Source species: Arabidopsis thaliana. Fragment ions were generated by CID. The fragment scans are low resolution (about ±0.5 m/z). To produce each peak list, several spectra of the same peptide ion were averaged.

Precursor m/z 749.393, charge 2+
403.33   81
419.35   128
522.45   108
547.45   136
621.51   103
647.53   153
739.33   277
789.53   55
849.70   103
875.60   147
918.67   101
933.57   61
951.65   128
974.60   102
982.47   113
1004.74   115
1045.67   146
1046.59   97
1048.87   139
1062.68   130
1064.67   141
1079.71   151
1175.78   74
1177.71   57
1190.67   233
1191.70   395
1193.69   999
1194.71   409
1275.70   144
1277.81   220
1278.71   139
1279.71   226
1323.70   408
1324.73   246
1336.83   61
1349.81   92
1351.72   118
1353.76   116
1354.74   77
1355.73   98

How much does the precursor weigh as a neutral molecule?
1496.771 Da, obtained as 2 × (m/z − 1.00728).

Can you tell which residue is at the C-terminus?
Arginine, i.e. R.

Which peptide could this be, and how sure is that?
[iTRAQ8plex]-NQC[Carbamidomethyl]QFILDR
Confidence in the match: secure, 99%
Lower-ranked matches: none in contention

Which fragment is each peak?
{"403.33": "y3", "419.35": "b1", "547.45": "b2", "933.57": "y7-18", "951.65": "y7", "982.47": "b5", "1062.68": "y8-17", "1079.71": "y8", "1190.67": "b7-18", "1191.70": "b7-17", "1323.70": "b8", "1324.73": "b8 isotope"}

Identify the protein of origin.
Peroxidase 34 (PER34, Q9SMU8), residues 205 to 213.

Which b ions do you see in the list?
b1, b2, b5 and b8.

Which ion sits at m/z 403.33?
m/z 403.33 is labelled y3, which refers to the last 3 residues (LDR), charge 1+.